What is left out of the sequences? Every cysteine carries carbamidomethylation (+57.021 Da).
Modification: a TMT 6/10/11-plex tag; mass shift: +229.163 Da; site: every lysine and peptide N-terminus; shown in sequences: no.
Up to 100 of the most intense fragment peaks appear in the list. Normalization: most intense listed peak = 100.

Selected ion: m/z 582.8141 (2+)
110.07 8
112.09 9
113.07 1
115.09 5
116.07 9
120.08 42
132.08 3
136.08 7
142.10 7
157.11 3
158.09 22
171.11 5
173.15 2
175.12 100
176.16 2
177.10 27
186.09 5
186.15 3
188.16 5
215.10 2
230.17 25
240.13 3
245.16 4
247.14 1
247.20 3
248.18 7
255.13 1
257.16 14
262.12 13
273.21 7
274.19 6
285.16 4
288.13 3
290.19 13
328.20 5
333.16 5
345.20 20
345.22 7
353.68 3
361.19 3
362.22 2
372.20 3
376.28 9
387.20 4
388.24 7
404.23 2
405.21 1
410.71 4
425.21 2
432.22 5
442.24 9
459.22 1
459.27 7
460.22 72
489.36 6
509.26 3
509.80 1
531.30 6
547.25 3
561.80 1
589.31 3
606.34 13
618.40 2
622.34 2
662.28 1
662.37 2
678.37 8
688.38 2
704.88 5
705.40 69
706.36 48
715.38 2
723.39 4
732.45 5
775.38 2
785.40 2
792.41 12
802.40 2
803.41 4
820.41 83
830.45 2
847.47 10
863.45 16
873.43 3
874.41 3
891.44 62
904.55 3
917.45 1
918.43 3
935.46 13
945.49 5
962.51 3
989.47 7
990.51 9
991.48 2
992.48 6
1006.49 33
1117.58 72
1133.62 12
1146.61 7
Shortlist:
* DDVFNAVR (almost certain, 99%)
Modifications: only the fixed ones; Formula: C48[13C]4H82N13[15N]O16; Calculated monoisotopic mass: 1163.6138 Da; Matched intensity: 66%; Backbone bonds with an ion: 7 of 7; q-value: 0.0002; Source protein: Diacetyl reductase [(S)-acetoin forming] (butA, P66775); Species: Staphylococcus aureus; Precursor neutral mass: 1163.614 Da; Order taken from the database: none
Assigned peaks:
imm R-NH3	112.09
imm F	120.08
y1-H2O	157.11
y1-NH3	158.09
int. AV	171.11
y1	175.12
int. NA	186.09
int. DV	215.10
whole tag	230.17
int. VF	247.14
y2-NH3	257.16
int. FN	262.12
y2	274.19
int. NAV	285.16
y3-NH3	328.20
int. FNA	333.16
b1	345.20
y3	345.22
int. VFN	361.19
int. VFNA	432.22
y4-NH3	442.24
y4	459.27
b2	460.22
a3	531.30
y5-NH3	589.31
y5	606.34
a4	678.37
y6-NH3	688.38
y6	705.40
b4	706.36
a5	792.41
y7-NH3	803.41
b5	820.41
a6	863.45
b6-H2O	873.43
b6-NH3	874.41
b6	891.44
a7	962.51
b7	990.51

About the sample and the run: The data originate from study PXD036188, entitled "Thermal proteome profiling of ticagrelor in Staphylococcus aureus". Sample origin: Staphylococcus aureus. Sample conditions: tmt mix: ticagrelor doses and temperatures (2D thermal proteome profiling). Proteins were digested with trypsin. Recorded on Q Exactive.